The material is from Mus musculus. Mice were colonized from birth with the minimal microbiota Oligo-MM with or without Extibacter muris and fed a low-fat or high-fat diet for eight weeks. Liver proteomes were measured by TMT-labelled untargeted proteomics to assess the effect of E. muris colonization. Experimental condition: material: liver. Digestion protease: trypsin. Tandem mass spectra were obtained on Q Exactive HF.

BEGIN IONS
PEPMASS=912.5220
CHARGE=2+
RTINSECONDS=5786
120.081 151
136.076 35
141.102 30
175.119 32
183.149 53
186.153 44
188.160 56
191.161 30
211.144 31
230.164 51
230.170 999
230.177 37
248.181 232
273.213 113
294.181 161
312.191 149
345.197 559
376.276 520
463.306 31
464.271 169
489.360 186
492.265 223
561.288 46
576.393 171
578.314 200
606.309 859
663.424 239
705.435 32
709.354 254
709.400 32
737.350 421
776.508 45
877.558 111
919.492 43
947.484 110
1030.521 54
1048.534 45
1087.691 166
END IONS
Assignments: 120.08 imm(F), 183.15 internal PL-CO, 211.14 internal PL, 230.17 intact tag, 294.18 internal PLT-H2O, 312.19 internal PLT, 345.20 b1, 376.28 y1, 464.27 a2, 489.36 y2, 492.27 b2, 576.39 y3, 578.31 a3, 606.31 b3, 663.42 y4, 709.35 a4, 737.35 b4, 776.51 y5, 877.56 y6, 919.49 a6, 947.48 b6, 1030.52 b7-H2O, 1048.53 b7, 1087.69 y8
Candidate: [TMT6plex]-DFNMPLTISSLK[TMT6plex] (confident)
Molecular formula: C77[13C]8H140N16[15N]2O23S; Mass error: +1.4 ppm; Cleavages seen: 10 of 11; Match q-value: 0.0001; Taxon: Mus musculus